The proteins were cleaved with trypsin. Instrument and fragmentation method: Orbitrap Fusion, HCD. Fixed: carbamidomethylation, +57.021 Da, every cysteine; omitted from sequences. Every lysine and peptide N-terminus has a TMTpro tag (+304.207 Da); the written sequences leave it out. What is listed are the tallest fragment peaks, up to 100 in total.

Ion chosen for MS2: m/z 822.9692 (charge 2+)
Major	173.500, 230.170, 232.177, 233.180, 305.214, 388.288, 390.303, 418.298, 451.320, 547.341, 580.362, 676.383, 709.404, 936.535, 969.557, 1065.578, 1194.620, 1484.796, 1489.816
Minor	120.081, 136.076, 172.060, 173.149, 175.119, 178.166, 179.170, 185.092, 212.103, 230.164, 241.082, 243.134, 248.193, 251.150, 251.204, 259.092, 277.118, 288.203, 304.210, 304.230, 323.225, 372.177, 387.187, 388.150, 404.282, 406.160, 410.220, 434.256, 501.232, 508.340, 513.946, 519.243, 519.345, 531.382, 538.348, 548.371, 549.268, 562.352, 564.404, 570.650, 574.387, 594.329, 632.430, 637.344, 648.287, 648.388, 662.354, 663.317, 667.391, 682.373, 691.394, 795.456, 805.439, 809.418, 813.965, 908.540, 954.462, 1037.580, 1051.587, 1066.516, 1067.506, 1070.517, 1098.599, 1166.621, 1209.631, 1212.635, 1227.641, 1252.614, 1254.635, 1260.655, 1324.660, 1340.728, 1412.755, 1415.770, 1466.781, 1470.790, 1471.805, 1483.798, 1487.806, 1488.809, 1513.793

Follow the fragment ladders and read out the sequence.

Since the precursor at m/z 822.9692 has charge 2+, its neutral mass is 1643.924 Da.

y series, C-terminal end first, starting from the mass of water plus a proton (19.018):
y1 451.320: +432.302 = K(+304.21)
y2 580.362: +129.042 = E
y3 709.404: +129.042 = E
y5 969.557: +260.153 = a gap that fits F + L/I (order open)
y6 1098.599: +129.042 = E
y7 1227.641: +129.042 = E
Remaining mass between the last y ion and MH+: 417.29 = L/I with the terminal +304.21

b series | from N-terminus | start H+ (1.007):
b1 418.298: +417.291 = L/I with the terminal +304.21
b2 547.341: +129.043 = E
b3 676.383: +129.042 = E
b5 936.535: +260.152 = a gap that fits F + L/I (order open)
b6 1065.578: +129.043 = E
b7 1194.620: +129.042 = E
Interval from the last b ion to the full peptide (MH+ less H2O): 432.30 = K(+304.21)

Together the steps give LEE[260.152 Da]EEK, with each open stretch written as its mass. Leu and Ile weigh the same, so both are written L.

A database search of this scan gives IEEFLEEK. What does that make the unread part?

The gap of 260.152 is FL, calculated 260.152.
Peptide mass: 1643.927 Da (calculated).

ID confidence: probable
Fragment matches: 451.32 = y1, 580.36 = y2, 709.40 = y3, 969.56 = y5, 1098.60 = y6, 1227.64 = y7, 418.30 = b1, 547.34 = b2, 676.38 = b3, 936.54 = b5, 1065.58 = b6, 1194.62 = b7, 562.35 = y2-H2O, 691.39 = y3-H2O, 1209.63 = y7-H2O, 805.44 = b4-H2O, 390.30 = a1, 519.35 = a2, 648.39 = a3, 908.54 = a5, 1037.58 = a6, 1166.62 = a7, 813.97 = prec-H2O++, 241.08 = EE-H2O internal, 243.13 = LE internal, 259.09 = EE internal, 277.12 = EF internal, 372.18 = LEE internal, 388.15 = EEF-H2O internal, 406.16 = EEF internal, 519.24 = EEFL internal, 120.08 = F immonium, 305.21 = whole tag